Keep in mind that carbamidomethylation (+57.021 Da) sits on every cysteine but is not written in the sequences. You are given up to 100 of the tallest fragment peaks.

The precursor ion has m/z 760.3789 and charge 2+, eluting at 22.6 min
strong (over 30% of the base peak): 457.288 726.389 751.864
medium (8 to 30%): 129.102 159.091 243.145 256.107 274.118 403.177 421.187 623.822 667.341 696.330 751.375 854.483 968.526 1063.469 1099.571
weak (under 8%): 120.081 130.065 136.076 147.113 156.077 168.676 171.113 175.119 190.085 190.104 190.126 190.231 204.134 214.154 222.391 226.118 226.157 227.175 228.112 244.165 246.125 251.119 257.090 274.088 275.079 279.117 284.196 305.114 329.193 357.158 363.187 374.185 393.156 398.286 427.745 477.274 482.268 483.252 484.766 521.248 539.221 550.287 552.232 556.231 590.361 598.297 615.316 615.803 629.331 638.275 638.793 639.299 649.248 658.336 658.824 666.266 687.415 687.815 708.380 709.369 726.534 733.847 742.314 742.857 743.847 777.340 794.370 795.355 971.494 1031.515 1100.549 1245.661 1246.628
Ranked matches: {"WSFMNKPGDGRPK": "99%"}
Theoretical neutral mass: 1518.7402 Da
Explained intensity: 79%
Protein's organism: Psylliodes chrysocephalus
Measured neutral mass: 1518.743 Da
Order not shown by the fragments: G8-D9, G10-R11
Ions assigned:
| m/z | ion |
|---|---|
| 147.113 | y1 |
| 244.165 | y2 |
| 457.288 | y4 |
| 629.331 | y6 |
| 726.389 | y7 |
| 854.483 | y8 |
| 427.745 | y8 2+ |
| 968.526 | y9 |
| 484.766 | y9 2+ |
| 1099.571 | y10 |
| 550.287 | y10 2+ |
| 1246.628 | y11 |
| 623.822 | y11 2+ |
| 667.341 | y12 2+ |
| 274.118 | b2 |
| 421.187 | b3 |
| 552.232 | b4 |
| 666.266 | b5 |
| 794.370 | b6 |
| 1063.469 | b9 |
| 638.793 | b11 2+ |
| 129.102 | y1-H2O |
| 226.157 | y2-H2O |
| 708.380 | y7-H2O |
| 709.369 | y7-NH3 |
| 615.316 | y11-NH3 2+ |
| 658.336 | y12-H2O 2+ |
| 658.824 | y12-NH3 2+ |
| 256.107 | b2-H2O |
| 403.177 | b3-H2O |
| 649.248 | b5-NH3 |
| 777.340 | b6-NH3 |
| 246.125 | a2 |
| 638.275 | a5 |
| 751.375 | precursor-H2O 2+ |
| 751.864 | precursor-NH3 2+ |
| 243.145 | int NK |
| 251.119 | int FM-CO |
| 279.117 | int FM |
| 374.185 | int MNK |
| 393.156 | int FMN |
| 120.081 | imm(F) |
| 159.091 | imm(W) |
| 639.299 | b11 2+ M+1 |

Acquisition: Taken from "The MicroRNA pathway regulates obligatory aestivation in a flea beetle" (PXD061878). The sample under study is from Psylliodes chrysocephalus. Conditions of this sample: material: whole body, adult females (pool of 4). The sample was digested using trypsin. Instrument: Q Exactive (fragmentation by HCD).